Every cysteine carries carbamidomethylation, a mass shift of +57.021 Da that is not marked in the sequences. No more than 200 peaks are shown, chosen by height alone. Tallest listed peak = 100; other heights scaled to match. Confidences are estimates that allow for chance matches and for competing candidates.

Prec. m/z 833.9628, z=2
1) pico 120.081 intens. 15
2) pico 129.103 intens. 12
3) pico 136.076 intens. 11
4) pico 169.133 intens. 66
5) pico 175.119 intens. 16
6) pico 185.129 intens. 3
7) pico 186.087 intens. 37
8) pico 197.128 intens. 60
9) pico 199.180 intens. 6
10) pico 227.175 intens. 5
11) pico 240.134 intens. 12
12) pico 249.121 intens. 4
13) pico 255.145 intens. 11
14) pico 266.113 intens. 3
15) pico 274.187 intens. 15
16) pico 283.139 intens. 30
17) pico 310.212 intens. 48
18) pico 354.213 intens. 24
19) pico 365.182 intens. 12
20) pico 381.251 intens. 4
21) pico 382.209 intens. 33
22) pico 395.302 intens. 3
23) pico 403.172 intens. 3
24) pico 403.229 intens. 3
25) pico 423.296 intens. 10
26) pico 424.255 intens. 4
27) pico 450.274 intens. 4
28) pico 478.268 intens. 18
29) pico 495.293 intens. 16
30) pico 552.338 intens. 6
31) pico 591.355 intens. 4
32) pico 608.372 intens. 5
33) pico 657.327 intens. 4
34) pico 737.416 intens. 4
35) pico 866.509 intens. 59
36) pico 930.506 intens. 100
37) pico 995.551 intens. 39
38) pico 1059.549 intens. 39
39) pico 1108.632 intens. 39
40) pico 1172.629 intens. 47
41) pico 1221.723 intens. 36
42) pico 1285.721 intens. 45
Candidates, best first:
- ANPVLLEPLM[Oxidation]AVEVR [confident]
Elemental formula: C74H127N19O22S
Monoisotopic mass: 1665.9124 Da
Error: -0.8 ppm
Share of listed intensity explained: 92%
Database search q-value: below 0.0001
Protein match: Elongation factor G (fusA, A0A4Y4B0X9)
Neutral mass: 1665.911 Da
Order not fixed by the main ion series: A1-N2, P8-V12
Identified fragments:
169.133  internal PV-CO
175.119  y1+
186.087  b2+
197.128  internal PV
199.180  internal LL-CO
227.175  internal LL
255.145  a3+
266.113  b3-NH3+
274.187  y2+
283.139  b3+
310.212  internal PVL
354.213  a4+
365.182  b4-NH3+
382.209  b4+
403.229  y3+
423.296  internal PVLL
424.255  internal NPVL
478.268  b5-NH3+
495.293  b5+
552.338  internal PVLLE
591.355  b6-NH3+
608.372  b6+
657.327  internal PLM[Oxidation]AVE
737.416  b7+
866.509  y8-CH4SO+
930.506  y8+
995.551  y9-CH4SO+
1059.549  y9+
1108.632  y10-CH4SO+
1172.629  y10+
1221.723  y11-CH4SO+
1285.721  y11+

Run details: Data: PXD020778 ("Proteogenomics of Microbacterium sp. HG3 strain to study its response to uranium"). Sample from Microbacterium sp. The sample: strain: HG3. Protease for the digest: trypsin. Instrument | Q Exactive HF.